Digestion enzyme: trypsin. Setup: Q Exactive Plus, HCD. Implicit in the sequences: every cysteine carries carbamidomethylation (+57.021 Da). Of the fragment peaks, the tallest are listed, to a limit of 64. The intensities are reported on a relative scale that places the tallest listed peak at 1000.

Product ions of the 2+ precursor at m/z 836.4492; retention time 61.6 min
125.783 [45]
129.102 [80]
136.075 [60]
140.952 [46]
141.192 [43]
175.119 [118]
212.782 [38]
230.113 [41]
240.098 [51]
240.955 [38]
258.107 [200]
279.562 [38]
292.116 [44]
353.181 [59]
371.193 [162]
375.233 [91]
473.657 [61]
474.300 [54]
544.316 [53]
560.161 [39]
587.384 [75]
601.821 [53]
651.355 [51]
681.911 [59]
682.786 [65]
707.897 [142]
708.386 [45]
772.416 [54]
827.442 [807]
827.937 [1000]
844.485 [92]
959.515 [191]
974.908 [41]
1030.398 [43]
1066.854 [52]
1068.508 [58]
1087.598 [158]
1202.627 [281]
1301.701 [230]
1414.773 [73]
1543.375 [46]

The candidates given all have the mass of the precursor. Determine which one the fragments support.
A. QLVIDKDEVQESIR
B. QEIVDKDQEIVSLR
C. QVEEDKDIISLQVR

Candidate B. How many b and y ions does each candidate match? 3 for A, 16 for B and 2 for C.

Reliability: confident
Identified fragments: y1 at 175.119, a2 at 230.113, b2-18 at 240.098, b2 at 258.107, b3-18 at 353.181, b3 at 371.193, y3 at 375.233, y4 at 474.300, y5 at 587.384, y10(2+) at 601.821, y11(2+) at 651.355, y12(2+) at 707.897, y13(2+) at 772.416, prec-18(2+) at 827.442, prec-17(2+) at 827.937, y7 at 844.485, y8 at 959.515, y9 at 1087.598, y10 at 1202.627, y11 at 1301.701, y12 at 1414.773